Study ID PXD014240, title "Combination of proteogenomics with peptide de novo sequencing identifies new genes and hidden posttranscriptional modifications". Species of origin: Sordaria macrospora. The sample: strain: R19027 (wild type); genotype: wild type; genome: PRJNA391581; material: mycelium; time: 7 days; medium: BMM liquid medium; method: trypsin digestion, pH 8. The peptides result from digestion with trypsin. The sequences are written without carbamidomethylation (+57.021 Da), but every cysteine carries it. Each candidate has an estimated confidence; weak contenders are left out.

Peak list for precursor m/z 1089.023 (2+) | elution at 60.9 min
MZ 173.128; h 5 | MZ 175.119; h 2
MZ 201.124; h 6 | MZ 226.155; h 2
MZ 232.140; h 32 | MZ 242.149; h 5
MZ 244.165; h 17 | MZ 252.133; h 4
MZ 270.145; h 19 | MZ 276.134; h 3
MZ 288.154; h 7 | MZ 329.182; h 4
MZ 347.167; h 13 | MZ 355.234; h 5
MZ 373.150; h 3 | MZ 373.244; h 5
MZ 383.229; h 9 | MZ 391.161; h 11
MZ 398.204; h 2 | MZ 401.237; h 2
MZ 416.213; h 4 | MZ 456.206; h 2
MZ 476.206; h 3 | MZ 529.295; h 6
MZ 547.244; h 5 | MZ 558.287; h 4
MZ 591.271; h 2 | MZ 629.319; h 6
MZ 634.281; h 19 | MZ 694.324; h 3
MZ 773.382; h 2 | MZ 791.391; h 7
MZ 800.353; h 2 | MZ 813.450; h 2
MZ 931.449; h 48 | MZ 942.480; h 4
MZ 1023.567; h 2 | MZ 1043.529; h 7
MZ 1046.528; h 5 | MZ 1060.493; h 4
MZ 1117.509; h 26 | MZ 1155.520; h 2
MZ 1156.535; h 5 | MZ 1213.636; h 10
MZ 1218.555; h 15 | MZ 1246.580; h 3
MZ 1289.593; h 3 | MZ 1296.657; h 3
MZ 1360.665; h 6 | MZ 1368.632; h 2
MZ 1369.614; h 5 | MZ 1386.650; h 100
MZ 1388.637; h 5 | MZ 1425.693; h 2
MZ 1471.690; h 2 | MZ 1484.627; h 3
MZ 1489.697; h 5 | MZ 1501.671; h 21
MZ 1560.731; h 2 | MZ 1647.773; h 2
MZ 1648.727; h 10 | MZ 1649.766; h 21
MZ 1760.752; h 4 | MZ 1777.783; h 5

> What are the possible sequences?
LSSIQFDPATGEPTVSAEN[Deamidated]GR [very strong]

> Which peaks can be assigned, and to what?
- 173.13: a2
- 175.12: y1
- 201.12: b2
- 232.14: y2
- 242.15: int(IQ)
- 270.15: b3-18
- 276.13: int(QF)
- 288.15: b3
- 329.18: int(SIQ)
- 347.17: y3
- 373.24: a4
- 383.23: b4-18
- 391.16: int(QFD)
- 401.24: b4
- 416.21: int(SSIQ)
- 456.21: int(PATGE)
- 476.21: y4
- 529.30: b5
- 547.24: y5
- 634.28: y6
- 773.38: b7-18
- 791.39: b7
- 931.45: y9
- 1060.49: y10
- 1117.51: y11
- 1218.56: y12
- 1246.58: b12
- 1289.59: y13
- 1368.63: y14-18
- 1369.61: y14-17
- 1386.65: y14
- 1484.63: y15-17
- 1501.67: y15
- 1648.73: y16